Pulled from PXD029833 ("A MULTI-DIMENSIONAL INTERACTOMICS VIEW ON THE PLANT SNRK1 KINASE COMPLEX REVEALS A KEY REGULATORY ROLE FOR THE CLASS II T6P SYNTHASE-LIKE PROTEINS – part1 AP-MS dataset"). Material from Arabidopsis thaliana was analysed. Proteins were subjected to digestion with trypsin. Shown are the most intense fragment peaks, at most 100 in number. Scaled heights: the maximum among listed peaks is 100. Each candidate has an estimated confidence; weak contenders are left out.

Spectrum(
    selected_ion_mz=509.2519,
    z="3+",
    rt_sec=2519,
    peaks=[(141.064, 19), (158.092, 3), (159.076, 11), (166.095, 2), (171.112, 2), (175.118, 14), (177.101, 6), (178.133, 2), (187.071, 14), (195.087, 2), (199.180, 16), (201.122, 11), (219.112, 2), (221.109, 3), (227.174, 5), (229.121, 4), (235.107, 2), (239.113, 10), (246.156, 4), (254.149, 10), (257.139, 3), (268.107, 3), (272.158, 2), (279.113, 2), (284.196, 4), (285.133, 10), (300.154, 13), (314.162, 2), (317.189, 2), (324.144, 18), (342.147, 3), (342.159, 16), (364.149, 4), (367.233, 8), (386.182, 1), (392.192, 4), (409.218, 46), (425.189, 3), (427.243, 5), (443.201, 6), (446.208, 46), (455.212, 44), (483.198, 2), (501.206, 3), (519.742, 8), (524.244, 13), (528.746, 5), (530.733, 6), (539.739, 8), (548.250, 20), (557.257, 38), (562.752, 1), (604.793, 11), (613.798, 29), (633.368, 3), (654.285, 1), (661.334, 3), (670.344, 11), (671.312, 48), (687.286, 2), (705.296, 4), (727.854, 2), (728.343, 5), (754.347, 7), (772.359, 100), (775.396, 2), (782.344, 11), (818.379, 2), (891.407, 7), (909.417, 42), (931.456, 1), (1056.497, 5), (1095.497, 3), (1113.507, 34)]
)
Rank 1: ADLIGFHTFDYAR 99%
Calculated monoisotopic mass: 1524.7361 Da; Error: -1.5 ppm; Matched intensity: 79%; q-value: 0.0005; Protein match: Alpha,alpha-trehalose-phosphate synthase [UDP-forming] 5 (TPS5, O23617); Organism: Arabidopsis thaliana; Precursor neutral mass: 1524.734 Da; Peptide ends: one end was not made by the enzyme; Order taken from the database: none
Interpreted peaks:
| m/z | ion |
|---|---|
| 772.359 | y6 |
| 671.312 | y5 |
| 446.208 | y7-H2O^2+ |
| 409.218 | y3 |
| 455.212 | y7^2+ |
| 909.417 | y7 |
| 557.257 | y9^2+ |
| 1113.507 | y9 |
| 613.798 | y10^2+ |
| 548.250 | y9-H2O^2+ |
| 199.180 | internal LI-CO |
| 175.118 | y1 |
| 187.071 | b2 |
| 524.244 | y4 |
| 300.154 | b3 |
| 159.076 | a2 |
| 604.793 | y10-H2O^2+ |
| 670.344 | y11^2+ |
| 239.113 | internal HT |
| 285.133 | internal FH |
| 519.742 | y8-H2O^2+ |
| 891.407 | y7-H2O |
| 754.347 | y6-H2O |
| 443.201 | internal GFHT |
| 227.174 | internal LI |
| 528.746 | y8^2+ |
| 364.149 | internal TFD |
| 246.156 | y2 |
| 284.196 | internal LIG |
| 392.192 | y3-NH3 |
| 158.092 | y1-NH3 |
| 501.206 | internal HTFD |
| 1095.497 | y9-H2O |
| 257.139 | internal FH-CO |
| 661.334 | y11-H2O^2+ |
| 171.112 | internal IG |
| 272.158 | a3 |
| 727.854 | y12^2+ |
| 235.107 | internal YA |
| 386.182 | internal FHT |
| 654.285 | y5-NH3 |